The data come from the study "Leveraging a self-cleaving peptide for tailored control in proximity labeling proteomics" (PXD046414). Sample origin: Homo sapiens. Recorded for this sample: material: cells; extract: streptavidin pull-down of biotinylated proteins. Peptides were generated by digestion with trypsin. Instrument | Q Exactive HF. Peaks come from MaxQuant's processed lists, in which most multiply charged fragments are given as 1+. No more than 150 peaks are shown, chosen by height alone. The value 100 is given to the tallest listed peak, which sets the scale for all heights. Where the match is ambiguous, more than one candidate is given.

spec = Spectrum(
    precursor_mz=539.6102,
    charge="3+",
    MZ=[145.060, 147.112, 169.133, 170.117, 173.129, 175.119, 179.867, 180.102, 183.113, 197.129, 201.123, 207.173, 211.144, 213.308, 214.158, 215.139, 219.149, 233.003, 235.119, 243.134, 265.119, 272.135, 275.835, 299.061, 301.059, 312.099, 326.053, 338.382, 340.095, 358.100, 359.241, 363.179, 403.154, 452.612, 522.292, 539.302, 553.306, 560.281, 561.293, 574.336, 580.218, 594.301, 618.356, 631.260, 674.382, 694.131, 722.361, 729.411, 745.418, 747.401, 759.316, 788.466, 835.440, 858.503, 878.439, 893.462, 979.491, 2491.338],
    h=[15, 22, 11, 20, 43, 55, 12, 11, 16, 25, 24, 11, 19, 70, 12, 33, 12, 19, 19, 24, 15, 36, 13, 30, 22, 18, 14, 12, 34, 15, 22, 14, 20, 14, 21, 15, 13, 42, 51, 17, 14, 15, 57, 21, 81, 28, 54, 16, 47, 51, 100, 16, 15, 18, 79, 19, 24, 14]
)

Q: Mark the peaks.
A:
  145.060 a2
  175.119 y1
  359.241 y3
  363.179 int PHQ
  553.306 y10-H2O²⁺
  561.293 y5
  631.260 b6
  674.382 y6
  745.418 y7
  759.316 b7
  858.503 y8

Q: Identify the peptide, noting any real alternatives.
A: DGSHPHQLALSDALR
Reliability: very high, 99%

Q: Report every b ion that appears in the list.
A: b6 and b7.

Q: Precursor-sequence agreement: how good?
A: Expected m/z 539.6095; deviation +1.3 ppm.

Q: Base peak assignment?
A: The signal at m/z 759.316 is annotated b7: the first 7 residues (DGSHPHQ), charge 1+.